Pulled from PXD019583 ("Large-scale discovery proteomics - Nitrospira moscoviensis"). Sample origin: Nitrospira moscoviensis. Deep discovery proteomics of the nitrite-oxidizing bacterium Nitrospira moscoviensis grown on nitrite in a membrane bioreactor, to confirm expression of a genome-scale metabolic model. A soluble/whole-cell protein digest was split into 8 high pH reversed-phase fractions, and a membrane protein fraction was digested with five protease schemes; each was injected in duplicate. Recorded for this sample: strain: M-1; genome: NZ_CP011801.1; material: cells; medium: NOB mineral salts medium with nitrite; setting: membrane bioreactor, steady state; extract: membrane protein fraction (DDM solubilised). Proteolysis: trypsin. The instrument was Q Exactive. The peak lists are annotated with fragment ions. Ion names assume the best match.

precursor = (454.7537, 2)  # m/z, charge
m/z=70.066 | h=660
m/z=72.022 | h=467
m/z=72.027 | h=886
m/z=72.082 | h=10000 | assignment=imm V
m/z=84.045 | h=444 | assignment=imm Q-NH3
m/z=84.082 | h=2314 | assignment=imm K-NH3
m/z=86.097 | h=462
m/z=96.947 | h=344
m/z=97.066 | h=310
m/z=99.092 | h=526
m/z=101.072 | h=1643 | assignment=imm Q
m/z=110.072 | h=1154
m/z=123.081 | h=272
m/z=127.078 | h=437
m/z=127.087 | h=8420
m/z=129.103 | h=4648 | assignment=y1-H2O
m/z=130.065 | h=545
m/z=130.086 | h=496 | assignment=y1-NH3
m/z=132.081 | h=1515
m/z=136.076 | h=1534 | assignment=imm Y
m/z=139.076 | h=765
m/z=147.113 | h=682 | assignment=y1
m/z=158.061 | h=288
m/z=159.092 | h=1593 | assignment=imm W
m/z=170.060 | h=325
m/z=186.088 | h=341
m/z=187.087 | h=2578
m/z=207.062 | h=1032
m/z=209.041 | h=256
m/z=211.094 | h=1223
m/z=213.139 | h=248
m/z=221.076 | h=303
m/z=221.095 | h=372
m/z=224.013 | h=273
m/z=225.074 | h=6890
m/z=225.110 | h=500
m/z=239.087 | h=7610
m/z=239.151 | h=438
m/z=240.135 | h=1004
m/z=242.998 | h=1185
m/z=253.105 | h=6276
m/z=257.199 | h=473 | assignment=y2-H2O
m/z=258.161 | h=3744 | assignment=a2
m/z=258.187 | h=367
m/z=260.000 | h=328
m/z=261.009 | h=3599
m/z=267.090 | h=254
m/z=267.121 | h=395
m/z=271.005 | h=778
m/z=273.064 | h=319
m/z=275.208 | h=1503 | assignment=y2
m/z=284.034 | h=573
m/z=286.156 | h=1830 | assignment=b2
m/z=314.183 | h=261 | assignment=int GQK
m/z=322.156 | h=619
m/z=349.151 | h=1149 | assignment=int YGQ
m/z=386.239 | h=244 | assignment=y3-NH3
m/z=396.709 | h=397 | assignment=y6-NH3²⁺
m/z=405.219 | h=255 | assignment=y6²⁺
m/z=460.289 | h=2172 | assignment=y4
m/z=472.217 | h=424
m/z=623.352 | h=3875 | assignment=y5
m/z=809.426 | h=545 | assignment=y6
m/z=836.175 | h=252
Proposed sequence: VWYGQKK (confident, 99%)
Calculated monoisotopic mass: 907.4916 Da
Precursor error: +1.4 ppm
Bonds covered: 5 of 6
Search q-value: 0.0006
Protein's organism: Nitrospira moscoviensis